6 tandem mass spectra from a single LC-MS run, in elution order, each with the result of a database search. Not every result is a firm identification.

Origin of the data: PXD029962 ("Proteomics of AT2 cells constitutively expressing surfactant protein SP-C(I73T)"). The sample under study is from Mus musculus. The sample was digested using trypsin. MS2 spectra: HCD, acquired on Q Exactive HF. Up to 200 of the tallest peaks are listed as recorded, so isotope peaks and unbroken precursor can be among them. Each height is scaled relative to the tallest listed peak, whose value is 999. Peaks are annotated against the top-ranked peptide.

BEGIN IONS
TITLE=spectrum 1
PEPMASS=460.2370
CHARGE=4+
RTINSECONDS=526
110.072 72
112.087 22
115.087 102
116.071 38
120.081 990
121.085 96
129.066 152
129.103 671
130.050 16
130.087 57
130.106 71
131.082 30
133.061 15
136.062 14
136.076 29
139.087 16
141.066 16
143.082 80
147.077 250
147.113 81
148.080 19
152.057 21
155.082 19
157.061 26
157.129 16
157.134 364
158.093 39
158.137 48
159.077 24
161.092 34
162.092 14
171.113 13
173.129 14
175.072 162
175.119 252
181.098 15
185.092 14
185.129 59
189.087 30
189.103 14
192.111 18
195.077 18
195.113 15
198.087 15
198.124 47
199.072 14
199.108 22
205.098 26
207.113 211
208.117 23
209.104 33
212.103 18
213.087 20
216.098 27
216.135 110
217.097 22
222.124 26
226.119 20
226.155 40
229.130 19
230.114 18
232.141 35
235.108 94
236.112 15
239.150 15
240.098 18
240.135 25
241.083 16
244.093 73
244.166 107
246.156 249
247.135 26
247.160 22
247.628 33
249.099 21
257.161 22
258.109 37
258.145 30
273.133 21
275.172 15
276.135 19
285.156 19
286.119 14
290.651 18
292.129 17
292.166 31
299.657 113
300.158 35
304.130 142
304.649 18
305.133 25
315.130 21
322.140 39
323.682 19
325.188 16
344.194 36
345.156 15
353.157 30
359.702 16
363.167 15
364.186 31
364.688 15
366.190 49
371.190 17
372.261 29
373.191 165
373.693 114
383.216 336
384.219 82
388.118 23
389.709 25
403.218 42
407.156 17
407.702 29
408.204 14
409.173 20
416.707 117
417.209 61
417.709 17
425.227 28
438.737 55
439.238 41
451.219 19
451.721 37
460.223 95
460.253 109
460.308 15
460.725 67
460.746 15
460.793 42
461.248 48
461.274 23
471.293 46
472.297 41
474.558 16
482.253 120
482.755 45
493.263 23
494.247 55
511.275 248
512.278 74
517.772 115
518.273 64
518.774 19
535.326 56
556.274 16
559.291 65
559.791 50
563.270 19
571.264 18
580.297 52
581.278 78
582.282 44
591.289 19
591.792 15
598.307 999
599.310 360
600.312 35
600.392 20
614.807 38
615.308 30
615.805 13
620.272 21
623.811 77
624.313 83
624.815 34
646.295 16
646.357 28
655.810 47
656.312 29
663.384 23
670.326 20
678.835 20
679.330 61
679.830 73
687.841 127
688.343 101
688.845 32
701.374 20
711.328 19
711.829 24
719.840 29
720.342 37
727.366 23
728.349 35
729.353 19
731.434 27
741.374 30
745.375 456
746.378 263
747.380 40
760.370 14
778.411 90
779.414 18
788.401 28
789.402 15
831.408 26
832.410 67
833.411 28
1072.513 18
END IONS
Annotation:
a2+	157.13
y1+	175.12
y13-CH4SO++	687.84
y9++	482.25
y10++	517.77
a3+	244.17
y13-CH4SO++ isotope	688.34
y12-CH4SO++ isotope	624.31
y12-CH4SO++	623.81
b16++	832.41
y11-CH4SO++	559.29
y10++ isotope	518.27
b2+	185.13
y8++	438.74
y11-CH4SO++ isotope	559.79
a2+ isotope	158.14
y12++	655.81
y9++ isotope	482.76
y7++	403.22
y8++ isotope	439.24
y1-NH3+	158.09
y13++ isotope	720.34
y2+	232.14
y12-CH4SO++ 2nd isotope	624.82
y13-CH4SO++ 2nd isotope	688.85
y12++ isotope	656.31
y13++	719.84
y7-NH3+	788.40
y6+++	240.14
b14++	711.83
R-NH3 immonium	112.09
y6-NH3+	701.37
y13-NH3++	711.33
y11++	591.29
y10++ 2nd isotope	518.77
y6++	359.70
y7-NH3+ isotope	789.40
y11++ isotope	591.79
Match: ALSKQEM(+15.99)ASASSSQR(+28.03)GR [35%]
Measured neutral mass: 1836.919 Da

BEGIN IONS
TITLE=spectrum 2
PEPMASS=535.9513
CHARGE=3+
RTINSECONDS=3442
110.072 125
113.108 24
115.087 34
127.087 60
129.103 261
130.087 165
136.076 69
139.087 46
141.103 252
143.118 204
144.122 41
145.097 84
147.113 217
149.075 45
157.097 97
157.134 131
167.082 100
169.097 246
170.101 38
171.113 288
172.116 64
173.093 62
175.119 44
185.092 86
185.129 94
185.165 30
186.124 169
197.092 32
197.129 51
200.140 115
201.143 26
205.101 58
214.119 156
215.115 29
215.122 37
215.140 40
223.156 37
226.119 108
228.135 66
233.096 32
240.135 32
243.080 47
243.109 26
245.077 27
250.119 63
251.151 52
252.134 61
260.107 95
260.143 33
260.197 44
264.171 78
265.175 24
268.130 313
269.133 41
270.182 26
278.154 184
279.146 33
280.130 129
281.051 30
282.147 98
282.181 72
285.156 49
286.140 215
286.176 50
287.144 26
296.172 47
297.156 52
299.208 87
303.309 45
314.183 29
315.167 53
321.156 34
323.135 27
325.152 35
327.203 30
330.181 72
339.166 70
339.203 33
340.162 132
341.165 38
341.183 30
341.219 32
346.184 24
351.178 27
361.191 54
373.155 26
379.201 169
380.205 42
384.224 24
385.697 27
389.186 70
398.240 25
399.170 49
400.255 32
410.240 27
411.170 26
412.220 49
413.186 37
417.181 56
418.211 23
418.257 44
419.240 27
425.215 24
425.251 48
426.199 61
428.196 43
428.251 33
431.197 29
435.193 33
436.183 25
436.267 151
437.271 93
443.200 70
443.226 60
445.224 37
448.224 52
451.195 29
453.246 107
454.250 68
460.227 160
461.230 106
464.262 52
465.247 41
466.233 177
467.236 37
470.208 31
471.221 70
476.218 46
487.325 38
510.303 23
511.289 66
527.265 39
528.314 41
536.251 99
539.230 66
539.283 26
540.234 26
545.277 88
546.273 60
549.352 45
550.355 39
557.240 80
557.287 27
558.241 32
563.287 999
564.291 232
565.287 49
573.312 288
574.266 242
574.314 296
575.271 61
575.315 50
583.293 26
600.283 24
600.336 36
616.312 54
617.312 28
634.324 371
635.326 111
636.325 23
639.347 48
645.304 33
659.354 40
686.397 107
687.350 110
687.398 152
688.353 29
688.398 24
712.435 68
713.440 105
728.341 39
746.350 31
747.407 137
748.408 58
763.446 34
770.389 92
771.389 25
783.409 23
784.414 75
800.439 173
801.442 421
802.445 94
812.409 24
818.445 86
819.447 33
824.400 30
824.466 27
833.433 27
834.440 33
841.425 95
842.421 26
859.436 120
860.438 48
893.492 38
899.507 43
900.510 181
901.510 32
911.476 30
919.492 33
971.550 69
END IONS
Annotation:
y5+	563.29
y6+	634.32
internal-PST-H2O	268.13
y1-H2O+	129.10
b4+	574.27
y5+ isotope	564.29
y1+	147.11
internal-PST	286.14
y2+	278.15
y4+	466.23
y8-H2O+	800.44
y3+	379.20
y1-NH3+	130.09
y7+	747.41
b7+	859.44
y6+ isotope	635.33
b5+	687.35
y5++	282.15
b2+	260.11
b7-H2O+	841.43
b6-H2O+	770.39
y5-H2O+	545.28
y8+	818.45
b4-NH3+	557.24
internal-LAP	282.18
b4+ isotope	575.27
internal-QK(+57.02)E	443.23
a4+	546.27
y7+ isotope	748.41
internal-PSTM	417.18
y3-H2O+	361.19
y6-H2O+	616.31
y4-H2O+	448.22
internal-ITA	286.18
b7+ isotope	860.44
b2-NH3+	243.08
b3-NH3+	428.20
y3+ isotope	380.21
internal-PST-H2O isotope	269.13
a5+	659.35
b3+	445.22
y4+ isotope	467.24
y9+	919.49
y2-H2O+	260.14
y8+ isotope	819.45
internal-K(+57.02)EI	428.25
b4-NH3+ isotope	558.24
b5+ isotope	688.35
y6-H2O+ isotope	617.31
b6-H2O++	385.70
internal-K(+57.02)EI-H2O	410.24
internal-PST isotope	287.14
b6-H2O+ isotope	771.39
internal-QK(+57.02)E-H2O	425.22
y6+ 2nd isotope	636.33
Match: MQK(+57.02)EITALAPSTMK [65%] or MQKE(+57.02)ITALAPSTMK [5%]
Same sequence; the site is what is uncertain.
Measured neutral mass: 1604.832 Da

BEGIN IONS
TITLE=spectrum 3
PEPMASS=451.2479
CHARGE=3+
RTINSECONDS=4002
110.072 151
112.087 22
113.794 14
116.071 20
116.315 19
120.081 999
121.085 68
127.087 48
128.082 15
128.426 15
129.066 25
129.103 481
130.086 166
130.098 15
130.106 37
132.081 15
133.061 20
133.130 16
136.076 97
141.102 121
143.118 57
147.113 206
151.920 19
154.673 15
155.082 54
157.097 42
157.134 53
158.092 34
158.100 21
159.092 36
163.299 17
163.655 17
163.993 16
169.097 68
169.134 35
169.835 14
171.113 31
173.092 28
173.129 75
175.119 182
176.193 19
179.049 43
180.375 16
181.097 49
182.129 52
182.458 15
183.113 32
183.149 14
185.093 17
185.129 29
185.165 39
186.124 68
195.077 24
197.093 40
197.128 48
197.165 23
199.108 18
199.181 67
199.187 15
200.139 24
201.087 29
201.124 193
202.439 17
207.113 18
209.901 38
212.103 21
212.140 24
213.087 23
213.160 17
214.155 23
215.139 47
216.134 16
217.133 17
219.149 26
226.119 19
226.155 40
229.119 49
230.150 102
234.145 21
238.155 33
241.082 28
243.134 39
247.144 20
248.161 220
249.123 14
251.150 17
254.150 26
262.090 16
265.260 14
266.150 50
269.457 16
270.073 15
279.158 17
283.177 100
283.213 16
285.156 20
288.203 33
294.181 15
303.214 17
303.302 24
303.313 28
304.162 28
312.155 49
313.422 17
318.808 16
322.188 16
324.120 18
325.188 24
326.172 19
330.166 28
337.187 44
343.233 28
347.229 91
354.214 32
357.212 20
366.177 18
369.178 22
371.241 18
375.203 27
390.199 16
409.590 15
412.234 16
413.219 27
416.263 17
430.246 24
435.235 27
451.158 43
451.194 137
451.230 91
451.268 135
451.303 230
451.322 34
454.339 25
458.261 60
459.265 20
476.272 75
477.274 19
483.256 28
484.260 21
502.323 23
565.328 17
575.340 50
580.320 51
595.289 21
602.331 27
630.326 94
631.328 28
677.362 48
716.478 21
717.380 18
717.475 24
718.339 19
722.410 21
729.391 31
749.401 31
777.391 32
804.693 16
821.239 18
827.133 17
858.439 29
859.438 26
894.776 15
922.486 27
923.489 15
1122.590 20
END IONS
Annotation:
F immonium	120.08
y1-H2O+	129.10
y2+	248.16
y1+	147.11
y1-NH3+	130.09
y2-H2O+	230.15
b5+	630.33
y3+	347.23
y4+	476.27
F immonium isotope	121.09
y4-H2O+	458.26
y5+	575.34
internal-EVT-H2O	312.16
y1-H2O+ isotope	130.11
b6+	777.39
a6+	749.40
internal-EVT	330.17
b5+ isotope	631.33
b3-NH3+	413.22
a5+	602.33
y8+	922.49
b3+	430.25
y6+	722.41
y2-NH3++	116.07
y4-H2O+ isotope	459.27
y4+ isotope	477.27
b3-NH3++	207.11
b3-H2O+	412.23
y8+ isotope	923.49
Match: (+57.02)-FPKAEFVEVTK [45%] or FPK(+57.02)AEFVEVTK [30%]
Same sequence; the site is what is uncertain.
Measured neutral mass: 1350.722 Da

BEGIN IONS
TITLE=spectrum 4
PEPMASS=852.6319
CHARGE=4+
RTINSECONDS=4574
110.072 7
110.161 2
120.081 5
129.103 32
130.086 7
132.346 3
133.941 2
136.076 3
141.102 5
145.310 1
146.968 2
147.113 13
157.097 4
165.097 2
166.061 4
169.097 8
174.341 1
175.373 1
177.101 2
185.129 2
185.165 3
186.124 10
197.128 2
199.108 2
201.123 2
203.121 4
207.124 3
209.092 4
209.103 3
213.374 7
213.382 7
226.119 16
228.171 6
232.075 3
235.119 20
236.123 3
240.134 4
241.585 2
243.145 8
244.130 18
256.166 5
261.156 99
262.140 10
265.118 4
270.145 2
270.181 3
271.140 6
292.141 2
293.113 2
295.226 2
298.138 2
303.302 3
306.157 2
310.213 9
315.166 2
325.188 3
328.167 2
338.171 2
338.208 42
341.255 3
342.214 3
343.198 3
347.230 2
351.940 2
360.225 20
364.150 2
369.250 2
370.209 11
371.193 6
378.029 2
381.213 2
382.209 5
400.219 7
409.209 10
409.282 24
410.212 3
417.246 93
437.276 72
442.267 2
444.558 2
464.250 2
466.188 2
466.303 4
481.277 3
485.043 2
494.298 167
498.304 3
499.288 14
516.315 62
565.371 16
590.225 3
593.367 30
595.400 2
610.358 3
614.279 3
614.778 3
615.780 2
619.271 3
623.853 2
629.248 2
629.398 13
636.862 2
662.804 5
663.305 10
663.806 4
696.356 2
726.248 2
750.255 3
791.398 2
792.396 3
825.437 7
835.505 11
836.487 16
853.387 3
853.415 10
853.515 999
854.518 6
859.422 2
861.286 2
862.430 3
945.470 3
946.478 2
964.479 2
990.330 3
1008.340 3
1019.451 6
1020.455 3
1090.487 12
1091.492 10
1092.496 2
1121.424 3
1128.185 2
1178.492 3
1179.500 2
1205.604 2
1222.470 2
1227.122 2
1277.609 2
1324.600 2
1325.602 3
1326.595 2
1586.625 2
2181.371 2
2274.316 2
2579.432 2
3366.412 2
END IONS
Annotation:
y1-H2O+	129.10
y2-H2O+	244.13
b4+	499.29
y1+	147.11
y9+	1090.49
y9+ isotope	1091.49
y3+	409.21
y2+	262.14
y1-NH3+	130.09
H immonium	110.07
y8+	1019.45
y11++	662.80
F immonium	120.08
b4-H2O+	481.28
y11+ isotope	1325.60
y8+ isotope	1020.46
b7+	862.43
b8-H2O+	945.47
Y immonium	136.08
y10++	614.28
y10++ isotope	614.78
y3+ isotope	410.21
y11+	1324.60
b2+	185.13
y7+	859.42
b10+	1205.60
b6+	791.40
y6+	696.36
y11+ 2nd isotope	1326.60
y9+ 2nd isotope	1092.50
b8-H2O+ isotope	946.48
Match: LAK(+57.02)EYEATLEEC(+57.02)C(+57.02)AKDDPHAC(+57.02)YSTVFDK [35%]
Measured neutral mass: 3406.498 Da

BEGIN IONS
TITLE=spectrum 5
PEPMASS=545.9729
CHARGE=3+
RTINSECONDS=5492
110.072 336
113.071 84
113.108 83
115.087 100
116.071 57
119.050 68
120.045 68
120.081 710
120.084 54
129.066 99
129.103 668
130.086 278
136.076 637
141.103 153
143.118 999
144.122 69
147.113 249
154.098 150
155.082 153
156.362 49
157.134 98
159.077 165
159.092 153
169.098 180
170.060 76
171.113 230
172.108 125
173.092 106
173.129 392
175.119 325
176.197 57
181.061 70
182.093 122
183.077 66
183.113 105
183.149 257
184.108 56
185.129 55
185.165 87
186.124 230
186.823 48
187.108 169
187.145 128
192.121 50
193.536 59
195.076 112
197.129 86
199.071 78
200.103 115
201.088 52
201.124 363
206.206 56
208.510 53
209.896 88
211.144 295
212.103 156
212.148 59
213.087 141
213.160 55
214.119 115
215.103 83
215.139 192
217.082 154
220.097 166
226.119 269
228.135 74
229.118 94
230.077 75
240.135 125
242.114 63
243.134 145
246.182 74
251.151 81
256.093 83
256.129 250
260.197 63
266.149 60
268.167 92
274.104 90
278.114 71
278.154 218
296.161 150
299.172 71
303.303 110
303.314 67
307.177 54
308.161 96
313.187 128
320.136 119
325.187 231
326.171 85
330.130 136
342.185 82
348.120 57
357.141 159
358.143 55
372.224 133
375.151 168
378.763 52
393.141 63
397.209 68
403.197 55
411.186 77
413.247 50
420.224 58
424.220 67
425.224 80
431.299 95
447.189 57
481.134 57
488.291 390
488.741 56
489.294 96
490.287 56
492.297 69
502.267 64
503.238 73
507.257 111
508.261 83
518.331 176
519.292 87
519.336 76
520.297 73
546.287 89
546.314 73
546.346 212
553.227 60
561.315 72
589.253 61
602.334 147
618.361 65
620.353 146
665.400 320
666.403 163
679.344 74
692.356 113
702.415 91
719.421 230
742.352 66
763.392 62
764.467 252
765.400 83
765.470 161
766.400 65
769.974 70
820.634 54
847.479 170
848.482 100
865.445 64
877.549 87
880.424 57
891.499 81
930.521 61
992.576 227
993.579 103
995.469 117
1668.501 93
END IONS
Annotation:
a2+	143.12
F immonium	120.08
y1-H2O+	129.10
y5+	665.40
y1-NH3+	130.09
y6+	764.47
y1+	147.11
b2+	171.11
y8+	992.58
y4+	518.33
internal-TGTD	375.15
y5+ isotope	666.40
y6+ isotope	765.47
internal-DVD	330.13
internal-SK(+57.02)V	372.22
y8+ isotope	993.58
y3+	431.30
internal-GTD	274.10
internal-VFSK(+57.02)	519.29
y7+	877.55
internal-GTD-H2O	256.09
y4+ isotope	519.34
y2+	246.18
a2+ isotope	144.12
internal-FSK(+57.02)	420.22
Match: AVTGTDVDIVFSK(+57.02)VK [75%]
Measured neutral mass: 1634.897 Da

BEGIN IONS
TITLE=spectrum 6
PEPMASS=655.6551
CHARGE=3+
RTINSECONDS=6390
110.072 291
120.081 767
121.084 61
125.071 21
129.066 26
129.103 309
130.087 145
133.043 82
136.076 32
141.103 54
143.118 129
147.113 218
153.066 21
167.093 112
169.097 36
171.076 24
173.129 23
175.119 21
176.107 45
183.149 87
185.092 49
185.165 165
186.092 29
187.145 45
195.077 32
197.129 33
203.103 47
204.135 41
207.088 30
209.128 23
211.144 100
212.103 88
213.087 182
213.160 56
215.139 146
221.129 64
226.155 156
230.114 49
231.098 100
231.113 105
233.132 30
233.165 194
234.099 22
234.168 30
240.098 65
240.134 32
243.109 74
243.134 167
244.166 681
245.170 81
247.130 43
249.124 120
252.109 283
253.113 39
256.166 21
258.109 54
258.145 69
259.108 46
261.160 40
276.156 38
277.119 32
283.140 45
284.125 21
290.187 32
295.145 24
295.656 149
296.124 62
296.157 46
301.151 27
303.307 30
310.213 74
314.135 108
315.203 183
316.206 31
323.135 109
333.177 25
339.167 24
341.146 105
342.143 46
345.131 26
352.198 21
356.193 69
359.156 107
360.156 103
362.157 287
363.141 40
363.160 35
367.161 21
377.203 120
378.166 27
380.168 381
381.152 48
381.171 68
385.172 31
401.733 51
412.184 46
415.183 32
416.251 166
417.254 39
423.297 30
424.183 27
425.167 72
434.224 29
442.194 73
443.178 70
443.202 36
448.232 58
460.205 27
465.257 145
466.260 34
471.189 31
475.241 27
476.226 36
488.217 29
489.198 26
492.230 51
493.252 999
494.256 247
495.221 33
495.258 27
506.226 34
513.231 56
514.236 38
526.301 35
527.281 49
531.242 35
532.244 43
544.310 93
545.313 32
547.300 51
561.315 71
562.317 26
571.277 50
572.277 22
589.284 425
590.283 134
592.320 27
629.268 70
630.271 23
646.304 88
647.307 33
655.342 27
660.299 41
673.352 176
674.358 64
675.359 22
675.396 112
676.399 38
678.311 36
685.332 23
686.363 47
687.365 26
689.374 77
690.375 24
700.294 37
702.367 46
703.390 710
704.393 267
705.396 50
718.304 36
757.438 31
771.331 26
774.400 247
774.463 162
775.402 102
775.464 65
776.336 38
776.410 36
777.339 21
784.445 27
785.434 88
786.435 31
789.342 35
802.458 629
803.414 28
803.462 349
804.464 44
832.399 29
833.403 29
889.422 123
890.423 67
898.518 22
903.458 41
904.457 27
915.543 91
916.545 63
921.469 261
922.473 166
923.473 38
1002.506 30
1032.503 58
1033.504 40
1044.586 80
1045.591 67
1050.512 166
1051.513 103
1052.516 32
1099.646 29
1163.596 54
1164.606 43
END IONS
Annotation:
F immonium	120.08
y5+	589.28
y1-H2O+	129.10
H immonium	110.07
b6+	774.40
y1+	147.11
y1-NH3+	130.09
y5+ isotope	590.28
a1+	143.12
b7+	889.42
y3+	377.20
b6+ isotope	775.40
C(cam) immonium	133.04
y2-H2O+	258.15
b7+ isotope	890.42
F immonium isotope	121.08
y4+	492.23
y5-H2O+	571.28
y6+	702.37
y2+	276.16
b6+ 2nd isotope	776.41
a2+	290.19
b8+	1002.51
y7+	803.41
y5++	295.15
y5-H2O+ isotope	572.28
Match: (+57.02)-LFTFHADIC(+57.02)TLPDTEK [45%] or LFTFH(+57.02)ADIC(+57.02)TLPDTEK [25%]
Same sequence; the site is what is uncertain.
Measured neutral mass: 1963.943 Da